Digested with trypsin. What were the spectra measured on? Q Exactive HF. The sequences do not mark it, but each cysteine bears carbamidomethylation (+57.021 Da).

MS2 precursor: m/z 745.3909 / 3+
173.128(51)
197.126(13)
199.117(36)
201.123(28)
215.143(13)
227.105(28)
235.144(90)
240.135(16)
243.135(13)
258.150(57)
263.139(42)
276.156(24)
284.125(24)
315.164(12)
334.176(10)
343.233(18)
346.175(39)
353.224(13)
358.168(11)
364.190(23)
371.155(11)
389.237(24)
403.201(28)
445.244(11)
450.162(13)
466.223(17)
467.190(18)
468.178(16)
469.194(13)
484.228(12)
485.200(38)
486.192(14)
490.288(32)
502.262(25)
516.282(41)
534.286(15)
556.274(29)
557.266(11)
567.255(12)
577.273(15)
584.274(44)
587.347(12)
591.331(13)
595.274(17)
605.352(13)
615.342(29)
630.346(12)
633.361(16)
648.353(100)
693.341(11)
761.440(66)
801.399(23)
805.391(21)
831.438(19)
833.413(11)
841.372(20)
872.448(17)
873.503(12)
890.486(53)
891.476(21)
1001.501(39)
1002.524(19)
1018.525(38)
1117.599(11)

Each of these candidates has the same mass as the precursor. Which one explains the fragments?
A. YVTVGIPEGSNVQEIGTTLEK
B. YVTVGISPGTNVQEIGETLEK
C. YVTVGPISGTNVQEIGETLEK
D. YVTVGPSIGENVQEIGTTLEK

It is A, YVTVGIPEGSNVQEIGTTLEK. Matched b and y ions by option: 13 for A, 7 for B, 5 for C and 11 for D.

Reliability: 0.99
Identified fragments:
173.13 → int(VT-CO)
201.12 → int(VT)
227.11 → int(PE)
235.14 → a2
243.14 → int(EI)
258.15 → y2-H2O
263.14 → b2
276.16 → y2
284.13 → int(PEG)
346.18 → b3-H2O
364.19 → b3
371.16 → int(PEGS)
389.24 → y3
445.24 → b4-H2O
485.20 → int(PEGSN)
490.29 → y4
502.26 → b5-H2O
591.33 → y5
615.34 → b6-H2O
630.35 → y6-H2O
633.36 → b6
648.35 → y6
761.44 → y7
801.40 → y15++
890.49 → y8
1001.50 → y9-NH3
1018.53 → y9
1117.60 → y10